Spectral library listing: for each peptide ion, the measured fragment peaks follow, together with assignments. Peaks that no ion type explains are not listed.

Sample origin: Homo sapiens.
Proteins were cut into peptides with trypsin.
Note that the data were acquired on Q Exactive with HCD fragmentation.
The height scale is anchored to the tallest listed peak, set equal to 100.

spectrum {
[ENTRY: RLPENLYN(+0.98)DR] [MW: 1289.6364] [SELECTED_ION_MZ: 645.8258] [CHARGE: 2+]
|Mass|RelativeIntensity %|label|
|---|---|---|
|112.087|4|R-17 immonium|
|136.076|7|Y immonium|
|157.108|6|y1-18|
|158.092|4|y1-17|
|175.119|42|y1|
|199.107|2|int PE-28|
|227.102|3|int PE|
|242.197|3|a2|
|253.166|4|b2-17|
|270.192|6|b2|
|273.119|5|y2-17|
|290.145|100|y2|
|388.145|3|y3-17|
|405.172|9|y3|
|496.287|6|b4|
|511.233|3|y8(2+)|
|610.332|4|b5|
|636.820|4|parent-18(2+)|
|637.311|20|parent-17(2+)|
|695.419|4|a6|
|723.413|7|b6|
|795.361|5|y6|
|858.478|7|a7|
|886.476|10|b7|
|984.477|10|b8-17|
|1001.503|87|b8|
|1021.456|15|y8|
|1099.505|3|b9-17|
|1116.530|22|b9|
|1134.541|11|y9|
}
Certainty: near certain

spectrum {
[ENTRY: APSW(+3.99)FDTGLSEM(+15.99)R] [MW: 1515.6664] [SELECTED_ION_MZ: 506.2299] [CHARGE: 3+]
|Mass|RelativeIntensity %|label|
|---|---|---|
|102.055|5|E immonium|
|120.081|17|F immonium|
|141.102|16|a2|
|169.097|12|b2|
|175.119|18|y1|
|256.129|4|b3|
|258.156|31|y2-64|
|269.618|9|y4(2+)|
|322.154|20|y2|
|357.155|6|int PSW(+3.99)-18|
|375.166|22|int PSW(+3.99)|
|387.198|15|y3-64|
|446.202|7|b4|
|451.196|18|y3|
|474.230|100|y4-64|
|520.216|4|y4-18|
|522.236|5|int PSW(+3.99)F|
|538.228|99|y4|
|587.314|14|y5-64|
|637.260|14|int PSW(+3.99)FD|
|644.335|24|y6-64|
|651.312|11|y5|
|708.331|11|y6|
|745.380|5|y7-64|
|848.356|8|b8-18|
|866.366|14|b8|
}
Certainty: very likely

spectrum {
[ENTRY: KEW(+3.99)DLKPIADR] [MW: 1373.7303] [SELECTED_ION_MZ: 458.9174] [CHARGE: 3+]
|Mass|RelativeIntensity %|label|
|---|---|---|
|101.108|2|a1|
|102.055|2|E immonium|
|158.092|3|y1-17|
|175.119|24|y1|
|183.149|15|int PI-28|
|211.144|5|int PI|
|240.134|5|b2-18|
|241.118|2|b2-17|
|242.186|4|int LK|
|258.144|5|b2|
|282.181|2|int PIA|
|286.163|25|y5(2+)|
|306.109|2|int W(+3.99)D|
|344.156|3|y3-17|
|350.210|2|y6(2+)|
|361.182|23|y3|
|397.207|2|int PIAD|
|417.140|4|int EW(+3.99)D-18|
|419.191|3|int W(+3.99)DL|
|435.150|4|int EW(+3.99)D|
|448.218|4|b3|
|474.266|20|y4|
|545.233|3|b4-18|
|546.218|9|b4-17|
|554.291|4|y5-17|
|563.245|10|b4|
|571.318|100|y5|
|623.823|3|y10(2+)|
|648.333|4|a5|
|658.318|2|b5-18|
|659.300|2|b5-17|
|676.329|5|b5|
|699.416|4|y6|
|804.428|2|b6|
|812.495|2|y7|
|927.523|4|y8|
}
Certainty: very likely